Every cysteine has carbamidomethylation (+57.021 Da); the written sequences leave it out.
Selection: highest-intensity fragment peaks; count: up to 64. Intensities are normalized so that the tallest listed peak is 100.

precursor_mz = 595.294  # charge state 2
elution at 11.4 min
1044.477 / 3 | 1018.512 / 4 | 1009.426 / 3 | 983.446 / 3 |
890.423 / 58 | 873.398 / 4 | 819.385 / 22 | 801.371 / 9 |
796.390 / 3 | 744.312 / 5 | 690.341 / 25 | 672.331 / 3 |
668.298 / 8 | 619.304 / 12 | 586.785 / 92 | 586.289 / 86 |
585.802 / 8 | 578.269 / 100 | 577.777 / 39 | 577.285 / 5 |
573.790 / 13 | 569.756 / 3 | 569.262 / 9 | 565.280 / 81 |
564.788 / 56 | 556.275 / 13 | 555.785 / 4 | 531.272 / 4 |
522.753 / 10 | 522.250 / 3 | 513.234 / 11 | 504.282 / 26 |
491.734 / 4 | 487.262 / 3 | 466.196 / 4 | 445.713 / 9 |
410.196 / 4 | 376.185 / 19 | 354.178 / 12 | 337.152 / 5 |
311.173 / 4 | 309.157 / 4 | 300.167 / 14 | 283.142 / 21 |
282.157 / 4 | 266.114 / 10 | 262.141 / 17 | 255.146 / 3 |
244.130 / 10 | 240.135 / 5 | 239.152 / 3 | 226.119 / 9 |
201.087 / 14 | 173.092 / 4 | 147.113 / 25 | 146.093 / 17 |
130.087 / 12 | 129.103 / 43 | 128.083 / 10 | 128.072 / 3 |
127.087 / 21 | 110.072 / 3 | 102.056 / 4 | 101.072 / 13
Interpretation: [Carbamyl]-QKAEADKNDK 0.99
Formula: C47H80N16O20
Theoretical neutral mass: 1188.5735 Da
Bonds covered: 9 of 9
Residues whose order the peaks leave open: none
Peak assignments:
y1	147.113
y2	262.141
y3	376.185
y4	504.282
y5	619.304
y6	690.341
y7	819.385
y7^2	410.196
y8	890.423
y8^2	445.713
y9	1018.512
b2	300.167
y1-H2O	129.103
y1-NH3	130.087
y2-H2O	244.130
y6-H2O	672.331
y7-H2O	801.371
y8-NH3	873.398
b2-H2O	282.157
b2-NH3	283.142
b3-NH3	354.178
b6-H2O	668.298
b7-H2O	796.390
b9-H2O^2	513.234
p-H2O^2	586.289
p-NH3^2	586.785
AE-CO internal	173.092
AE internal	201.087
Imm-Q	101.072
Imm-E	102.056

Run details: The sample was taken from Homo sapiens. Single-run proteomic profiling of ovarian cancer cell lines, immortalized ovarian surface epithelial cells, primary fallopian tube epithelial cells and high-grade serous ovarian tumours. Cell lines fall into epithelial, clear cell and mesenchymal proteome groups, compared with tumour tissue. Sample details: material: cell line; strain: IGROV1. The digesting enzyme was trypsin. Dissociation method: HCD.